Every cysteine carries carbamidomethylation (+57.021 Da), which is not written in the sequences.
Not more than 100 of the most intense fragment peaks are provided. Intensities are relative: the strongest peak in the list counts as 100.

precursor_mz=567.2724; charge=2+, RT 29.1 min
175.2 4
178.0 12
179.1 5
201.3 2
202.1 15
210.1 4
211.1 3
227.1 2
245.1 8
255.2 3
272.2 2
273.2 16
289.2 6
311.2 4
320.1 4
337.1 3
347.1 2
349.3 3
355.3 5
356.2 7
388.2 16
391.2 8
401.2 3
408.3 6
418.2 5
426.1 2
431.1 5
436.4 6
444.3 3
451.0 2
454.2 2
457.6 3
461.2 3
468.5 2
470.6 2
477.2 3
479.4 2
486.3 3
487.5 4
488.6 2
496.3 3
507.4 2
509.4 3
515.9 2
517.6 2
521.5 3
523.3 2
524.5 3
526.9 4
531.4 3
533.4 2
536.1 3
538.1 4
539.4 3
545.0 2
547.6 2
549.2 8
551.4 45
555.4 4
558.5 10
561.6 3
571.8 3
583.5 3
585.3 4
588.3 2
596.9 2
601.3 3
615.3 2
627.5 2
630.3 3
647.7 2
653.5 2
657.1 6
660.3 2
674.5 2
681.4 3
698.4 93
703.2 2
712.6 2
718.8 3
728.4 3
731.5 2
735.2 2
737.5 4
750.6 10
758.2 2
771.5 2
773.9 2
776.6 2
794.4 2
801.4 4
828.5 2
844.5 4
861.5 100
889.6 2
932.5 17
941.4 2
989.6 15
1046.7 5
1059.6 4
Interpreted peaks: y1 +R at 175.2; y2 +N at 289.2; y3 +V at 388.2; y4 +Y at 551.4; y5 +F at 698.4; y6 +Y at 861.5; y7 +A at 932.5; y8 +G at 989.6; b3 +SGG at 202.1; b4 +A at 273.2; y2-NH3 at 272.2; y4-H2O at 533.4; y5-NH3 at 681.4; y6-NH3 at 844.5; b4-H2O at 255.2; b5-H2O at 418.2; b7-H2O at 728.4; b9-H2O at 941.4; a4 at 245.1; prec-H2O 2+ at 558.5
Top candidate: SGGAYFYVNR (99%)
Molecular formula: C52H72N14O15
Theoretical neutral mass: 1132.5302 Da
Precursor error: +0.1 ppm
Cleavages seen: 8 of 9
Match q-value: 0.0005
Precursor neutral mass: 1132.530 Da
Residues the ladder does not order: S1-G2

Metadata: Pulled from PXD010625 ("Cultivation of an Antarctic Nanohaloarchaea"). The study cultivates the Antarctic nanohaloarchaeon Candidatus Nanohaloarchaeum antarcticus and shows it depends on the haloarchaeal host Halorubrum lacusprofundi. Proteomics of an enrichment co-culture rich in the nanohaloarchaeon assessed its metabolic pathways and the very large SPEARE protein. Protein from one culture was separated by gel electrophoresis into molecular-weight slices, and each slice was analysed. Conditions of this sample: run type: fraction series; organism: Candidatus Nanohaloarchaeum antarcticus with Halorubrum lacusprofundi (enrichment co-culture); material: cells (whole cell protein extract); extract: SDS-PAGE gel slice, in-gel trypsin digest; fraction: gel slice 175-315 kDa. The proteins had been digested by trypsin. Spectra from Orbitrap Fusion Lumos. The fragment scans are low resolution (about ±0.5 m/z).